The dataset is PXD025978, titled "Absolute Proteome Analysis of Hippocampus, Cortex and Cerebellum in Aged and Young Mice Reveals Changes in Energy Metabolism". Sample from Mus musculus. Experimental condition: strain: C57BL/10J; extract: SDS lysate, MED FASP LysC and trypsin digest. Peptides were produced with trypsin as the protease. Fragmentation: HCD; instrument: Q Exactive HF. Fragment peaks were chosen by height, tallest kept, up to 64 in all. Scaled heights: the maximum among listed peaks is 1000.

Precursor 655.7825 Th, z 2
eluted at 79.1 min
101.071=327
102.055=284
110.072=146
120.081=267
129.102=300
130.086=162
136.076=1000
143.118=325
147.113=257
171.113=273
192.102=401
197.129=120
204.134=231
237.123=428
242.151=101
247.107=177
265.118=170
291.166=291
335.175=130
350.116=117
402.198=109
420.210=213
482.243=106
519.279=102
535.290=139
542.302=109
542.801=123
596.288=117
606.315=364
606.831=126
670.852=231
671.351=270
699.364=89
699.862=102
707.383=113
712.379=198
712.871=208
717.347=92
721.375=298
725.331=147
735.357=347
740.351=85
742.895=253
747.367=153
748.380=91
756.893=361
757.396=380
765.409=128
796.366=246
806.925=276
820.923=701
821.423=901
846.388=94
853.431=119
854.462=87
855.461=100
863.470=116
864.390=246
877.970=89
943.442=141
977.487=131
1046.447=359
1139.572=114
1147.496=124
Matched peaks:
102.055 immonium E
120.081 immonium F
129.102 y1-18
130.086 y1-17
136.076 immonium Y
147.113 y1
204.134 y2
237.123 a2
247.107 b2-18
265.118 b2
335.175 y3
350.116 b3-18
482.243 y4
596.288 y5
725.331 y6
796.366 y7
943.442 y8
1046.447 y9
1147.496 y10
Top candidate: YTCFAENFMGK (very high, 99%)
Modified residues: none | Chemical formula: C59H83N13O17S2 | Bonds covered: 10 of 10 | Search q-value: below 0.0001 | Neutral mass: 1309.550 Da